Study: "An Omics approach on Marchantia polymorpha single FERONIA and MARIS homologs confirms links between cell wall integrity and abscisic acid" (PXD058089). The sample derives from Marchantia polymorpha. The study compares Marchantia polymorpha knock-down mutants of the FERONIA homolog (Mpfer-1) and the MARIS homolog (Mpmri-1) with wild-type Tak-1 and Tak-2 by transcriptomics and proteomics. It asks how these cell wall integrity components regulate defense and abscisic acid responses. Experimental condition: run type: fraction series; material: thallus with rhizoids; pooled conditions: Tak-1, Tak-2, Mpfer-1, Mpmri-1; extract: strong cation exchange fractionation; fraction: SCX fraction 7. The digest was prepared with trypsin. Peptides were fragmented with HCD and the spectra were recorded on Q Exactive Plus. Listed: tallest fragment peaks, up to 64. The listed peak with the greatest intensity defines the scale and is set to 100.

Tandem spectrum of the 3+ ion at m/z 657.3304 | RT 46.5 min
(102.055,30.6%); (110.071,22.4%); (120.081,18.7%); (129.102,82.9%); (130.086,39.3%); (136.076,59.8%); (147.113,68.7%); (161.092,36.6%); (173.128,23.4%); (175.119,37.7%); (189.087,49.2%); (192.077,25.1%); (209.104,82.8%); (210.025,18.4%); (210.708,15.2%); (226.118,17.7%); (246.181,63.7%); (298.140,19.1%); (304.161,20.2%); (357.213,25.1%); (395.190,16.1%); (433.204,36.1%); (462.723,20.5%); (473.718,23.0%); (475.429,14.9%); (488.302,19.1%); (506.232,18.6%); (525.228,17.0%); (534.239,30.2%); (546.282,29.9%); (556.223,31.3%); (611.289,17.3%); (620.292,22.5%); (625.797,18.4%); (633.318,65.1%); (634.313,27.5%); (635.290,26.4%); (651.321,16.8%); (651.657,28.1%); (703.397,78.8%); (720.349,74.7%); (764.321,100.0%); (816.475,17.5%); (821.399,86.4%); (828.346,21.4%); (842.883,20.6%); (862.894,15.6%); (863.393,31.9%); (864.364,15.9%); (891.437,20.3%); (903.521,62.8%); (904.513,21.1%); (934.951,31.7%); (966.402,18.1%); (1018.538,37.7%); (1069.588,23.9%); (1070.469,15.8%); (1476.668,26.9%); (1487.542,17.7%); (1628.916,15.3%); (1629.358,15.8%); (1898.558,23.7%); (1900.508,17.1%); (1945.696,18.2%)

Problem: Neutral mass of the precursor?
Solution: The value is 1968.969 Da, the product of (m/z − 1.00728) and 3.

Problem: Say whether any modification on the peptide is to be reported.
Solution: No modification to report.

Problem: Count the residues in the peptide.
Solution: Residues: 17.

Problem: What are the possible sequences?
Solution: TSDKNKDYDSINTLEVK, 99%

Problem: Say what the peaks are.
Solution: 102.055 -> immonium E, 129.102 -> y1-H2O, 130.086 -> y1-NH3, 136.076 -> immonium Y, 147.113 -> y1, 161.092 -> a2, 189.087 -> b2, 246.181 -> y2, 357.213 -> y3-H2O, 395.190 -> b7 2+, 488.302 -> y4, 525.228 -> b9-H2O 2+, 534.239 -> b9 2+, 651.321 -> prec-H2O 3+, 651.657 -> prec-NH3 3+, 703.397 -> y6, 816.475 -> y7, 862.894 -> b15 2+, 863.393 -> b15 2+ M+1, 891.437 -> y15 2+, 903.521 -> y8, 934.951 -> y16 2+, 1018.538 -> y9